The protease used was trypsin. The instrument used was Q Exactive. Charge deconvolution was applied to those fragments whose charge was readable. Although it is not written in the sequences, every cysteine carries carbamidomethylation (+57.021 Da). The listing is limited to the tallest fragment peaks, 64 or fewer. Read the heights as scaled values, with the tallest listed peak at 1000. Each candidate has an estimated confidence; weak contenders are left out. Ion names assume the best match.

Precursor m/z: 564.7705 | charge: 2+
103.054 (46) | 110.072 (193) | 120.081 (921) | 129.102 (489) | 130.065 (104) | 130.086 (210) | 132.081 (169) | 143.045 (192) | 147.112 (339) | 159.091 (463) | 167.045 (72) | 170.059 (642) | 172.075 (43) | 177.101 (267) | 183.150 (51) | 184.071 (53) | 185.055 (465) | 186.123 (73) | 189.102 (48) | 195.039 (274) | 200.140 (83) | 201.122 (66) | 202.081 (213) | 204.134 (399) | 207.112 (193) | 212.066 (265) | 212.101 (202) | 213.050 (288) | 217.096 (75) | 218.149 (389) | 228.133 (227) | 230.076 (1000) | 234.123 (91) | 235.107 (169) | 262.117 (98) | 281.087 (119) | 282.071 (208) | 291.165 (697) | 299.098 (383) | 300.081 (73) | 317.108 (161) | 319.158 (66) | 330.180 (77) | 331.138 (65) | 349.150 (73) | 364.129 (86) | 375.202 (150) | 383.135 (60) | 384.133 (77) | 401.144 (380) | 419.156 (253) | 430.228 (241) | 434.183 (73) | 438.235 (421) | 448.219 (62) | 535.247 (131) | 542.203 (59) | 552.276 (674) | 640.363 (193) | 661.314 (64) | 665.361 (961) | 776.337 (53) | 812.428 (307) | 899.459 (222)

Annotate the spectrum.
immonium F (120.081), y1-H2O (129.102), y1-NH3 (130.086), y1 (147.112), y2-H2O (186.123), LN-CO internal (200.140), a2 (202.081), y2 (204.134), SF-CO internal (207.112), b2-H2O (212.066), b2-NH3 (213.050), SF-H2O internal (217.096), LN internal (228.133), b2 (230.076), NF-CO internal (234.123), SF internal (235.107), NF internal (262.117), y3 (291.165), b3-H2O (299.098), b3-NH3 (300.081), b3 (317.108), NSF-H2O internal (331.138), NSF internal (349.150), FLN internal (375.202), y4 (438.235), y5-NH3 (535.247), y5 (552.276), y6 (665.361), y7 (812.428), y8 (899.459)

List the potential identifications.
DNSFLNFSGK
Estimated probability: 0.99

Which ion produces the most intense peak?
Peak m/z 230.076 -> b2: the first 2 residues (DN), charge 1+.

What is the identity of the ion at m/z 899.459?
The ion y8 gives the peak at m/z 899.459; it corresponds to the last 8 residues (SFLNFSGK), charge 1+.